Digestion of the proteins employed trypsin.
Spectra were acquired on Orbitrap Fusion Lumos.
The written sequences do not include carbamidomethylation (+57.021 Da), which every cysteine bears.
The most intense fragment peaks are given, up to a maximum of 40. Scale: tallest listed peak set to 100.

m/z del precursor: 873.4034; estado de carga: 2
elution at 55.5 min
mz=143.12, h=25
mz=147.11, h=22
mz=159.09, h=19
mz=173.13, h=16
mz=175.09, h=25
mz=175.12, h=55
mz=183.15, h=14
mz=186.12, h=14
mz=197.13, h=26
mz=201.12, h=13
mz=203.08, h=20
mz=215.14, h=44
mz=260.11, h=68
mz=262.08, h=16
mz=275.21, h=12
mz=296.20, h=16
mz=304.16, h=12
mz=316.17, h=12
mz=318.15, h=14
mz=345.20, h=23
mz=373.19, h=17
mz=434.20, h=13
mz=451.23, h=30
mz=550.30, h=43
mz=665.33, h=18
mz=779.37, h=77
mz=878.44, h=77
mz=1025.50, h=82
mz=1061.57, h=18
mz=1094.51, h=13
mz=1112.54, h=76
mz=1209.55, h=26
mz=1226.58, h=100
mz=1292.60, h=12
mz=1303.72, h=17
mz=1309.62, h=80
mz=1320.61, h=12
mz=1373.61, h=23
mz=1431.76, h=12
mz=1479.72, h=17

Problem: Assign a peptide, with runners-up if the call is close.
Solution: AMGIM(ox)NSFVNDVFER 0.99

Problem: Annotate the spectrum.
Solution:
* 175.12 = y1
* 304.16 = y2
* 451.23 = y3
* 550.30 = y4
* 665.33 = y5
* 779.37 = y6
* 878.44 = y7
* 1025.50 = y8
* 1112.54 = y9
* 1226.58 = y10
* 1373.61 = y11
* 203.08 = b2
* 260.11 = b3
* 373.19 = b4
* 434.20 = y3-NH3
* 1209.55 = y10-NH3
* 1309.62 = y11-CH4SO
* 1479.72 = y13-CH4SO
* 175.09 = a2
* 345.20 = a4
* 262.08 = internal M(ox)N
* 318.15 = internal GIM(ox)